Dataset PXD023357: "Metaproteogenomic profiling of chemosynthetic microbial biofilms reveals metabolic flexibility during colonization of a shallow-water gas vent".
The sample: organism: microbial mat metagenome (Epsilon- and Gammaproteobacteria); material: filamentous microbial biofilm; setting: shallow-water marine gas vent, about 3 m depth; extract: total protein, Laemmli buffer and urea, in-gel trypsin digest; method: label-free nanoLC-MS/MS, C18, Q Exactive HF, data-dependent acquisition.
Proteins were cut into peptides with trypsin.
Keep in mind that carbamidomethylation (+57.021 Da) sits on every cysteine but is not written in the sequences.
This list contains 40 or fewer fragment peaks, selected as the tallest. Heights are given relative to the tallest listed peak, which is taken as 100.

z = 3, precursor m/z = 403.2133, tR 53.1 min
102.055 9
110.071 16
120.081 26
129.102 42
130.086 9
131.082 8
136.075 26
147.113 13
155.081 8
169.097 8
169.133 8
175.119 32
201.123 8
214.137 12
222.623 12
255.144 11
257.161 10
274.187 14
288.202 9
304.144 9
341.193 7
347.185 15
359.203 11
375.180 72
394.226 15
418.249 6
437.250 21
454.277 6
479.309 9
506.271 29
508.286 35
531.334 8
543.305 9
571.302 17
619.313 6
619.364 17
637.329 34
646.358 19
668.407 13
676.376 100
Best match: RM[+15.9949]APVEAYVR 99%
Modified residues: oxidation on M2
Theoretical neutral mass: 1206.6179 Da
Intensity explained: 42%
Bond coverage: 7 of 9
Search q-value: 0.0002
Order not shown by the fragments: R1-M2, P4-V5
Interpreted peaks: immonium E = 102.06 | immonium Y = 136.08 | y1+ = 175.12 | y2-NH3+ = 257.16 | y2+ = 274.19 | b2+ = 304.14 | a3+ = 347.19 | b3+ = 375.18 | y3+ = 437.25 | y4+ = 508.29 | a5+ = 543.31 | b5+ = 571.30 | y5-H2O+ = 619.31 | y5+ = 637.33